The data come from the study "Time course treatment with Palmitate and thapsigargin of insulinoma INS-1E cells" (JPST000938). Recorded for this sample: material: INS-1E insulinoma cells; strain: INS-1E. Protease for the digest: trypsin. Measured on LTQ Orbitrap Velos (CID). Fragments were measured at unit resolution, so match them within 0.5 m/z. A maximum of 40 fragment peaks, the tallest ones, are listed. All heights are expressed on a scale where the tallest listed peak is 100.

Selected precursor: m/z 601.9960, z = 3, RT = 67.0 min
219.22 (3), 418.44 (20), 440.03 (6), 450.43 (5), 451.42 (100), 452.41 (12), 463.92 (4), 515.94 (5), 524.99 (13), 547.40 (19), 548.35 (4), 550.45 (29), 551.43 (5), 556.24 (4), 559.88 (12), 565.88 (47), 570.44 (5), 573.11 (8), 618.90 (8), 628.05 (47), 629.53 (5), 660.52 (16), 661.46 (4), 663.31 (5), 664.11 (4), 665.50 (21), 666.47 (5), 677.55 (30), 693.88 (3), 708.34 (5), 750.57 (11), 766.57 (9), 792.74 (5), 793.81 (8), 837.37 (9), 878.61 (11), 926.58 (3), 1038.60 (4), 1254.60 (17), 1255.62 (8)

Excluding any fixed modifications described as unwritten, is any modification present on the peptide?
Yes. What should be reported: an iTRAQ 8-plex tag on the N-terminus, dioxidation on W4, carbamidomethylation on C5 and an iTRAQ 8-plex tag on K9.

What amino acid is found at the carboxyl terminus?
Lysine, written K.

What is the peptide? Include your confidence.
[iTRAQ8plex]-LELW[Dioxidation]C[Carbamidomethyl]TDVK[iTRAQ8plex]
Reliability: 90%

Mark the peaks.
418.44,b(1)
440.03,b(4) 2+
451.42,y(1)
452.41,y(1) isotope
463.92,y(5) 2+
547.40,b(2)
548.35,b(2) isotope
550.45,y(2)
551.43,y(2) isotope
570.44,b(6) 2+
573.11,y(6) 2+
618.90,b(7)-H2O 2+
628.05,b(7) 2+
629.53,y(7) 2+
660.52,b(3)
661.46,b(3) isotope
665.50,y(3)
666.47,y(3) isotope
677.55,b(8) 2+
693.88,y(8) 2+
766.57,y(4)
878.61,b(4)
926.58,y(5)
1038.60,b(5)
1254.60,b(7)
1255.62,b(7) isotope